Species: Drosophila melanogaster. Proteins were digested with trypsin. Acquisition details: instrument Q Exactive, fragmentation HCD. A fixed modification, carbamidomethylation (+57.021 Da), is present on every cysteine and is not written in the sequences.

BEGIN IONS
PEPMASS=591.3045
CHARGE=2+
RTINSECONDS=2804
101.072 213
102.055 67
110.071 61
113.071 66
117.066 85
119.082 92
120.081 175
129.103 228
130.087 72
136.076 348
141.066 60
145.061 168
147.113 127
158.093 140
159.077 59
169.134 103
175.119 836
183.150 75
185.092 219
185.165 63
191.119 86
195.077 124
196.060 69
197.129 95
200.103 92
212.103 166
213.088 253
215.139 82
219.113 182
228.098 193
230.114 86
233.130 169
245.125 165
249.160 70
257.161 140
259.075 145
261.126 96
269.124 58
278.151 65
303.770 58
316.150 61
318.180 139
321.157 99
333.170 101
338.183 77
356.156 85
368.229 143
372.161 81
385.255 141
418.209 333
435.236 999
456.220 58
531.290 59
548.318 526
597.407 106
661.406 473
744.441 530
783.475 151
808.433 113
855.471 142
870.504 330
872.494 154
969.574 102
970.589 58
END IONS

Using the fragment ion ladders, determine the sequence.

The precursor's neutral mass is 1180.594 Da, given m/z 591.3045 and charge 2+.

y series | from C-terminus | start H2O + H+ (19.018):
y1 175.119: +156.101 = R
y2 338.183: +163.064 = Y
y3 435.236: +97.053 = P
y4 548.318: +113.082 = L/I
y5 661.406: +113.088 = L/I
y6 808.433: +147.027 = M(+15.99)
End of the y ladder to MH+: 373.17 = a gap that this step does not resolve

Result: [373.17]M[Oxidation]LLPYR, incomplete where a mass is shown. Mass does not tell L from I, so L stands for either.

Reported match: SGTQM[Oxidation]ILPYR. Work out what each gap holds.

The gap of 373.17 is SGTQ, calculated 373.160.
Total: 1180.591 Da calculated, 1180.594 Da from the precursor.

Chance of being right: 99%
Fragment matches: 435.24 y3, 175.12 y1, 744.44 y6-CH4SO, 548.32 y4, 661.41 y5, 136.08 immonium Y, 418.21 y3-NH3, 101.07 immonium Q, 228.10 b3-H2O, 233.13 int(M[Oxidation]I-CO), 145.06 b2, 212.10 int(TQ-H2O), 158.09 y1-NH3, 808.43 y6, 321.16 y2-NH3, 261.13 int(M[Oxidation]I), 230.11 int(TQ), 356.16 b4-H2O, 117.07 a2, 338.18 y2, 141.07 int(GT-H2O), 159.08 int(GT), 531.29 y4-NH3
Probably mixed in: DPVSGEVIPLR (2+), giving 213.09 b2, 385.26 y3, 597.41 y5, 783.48 y7, 870.50 y8, 969.57 y9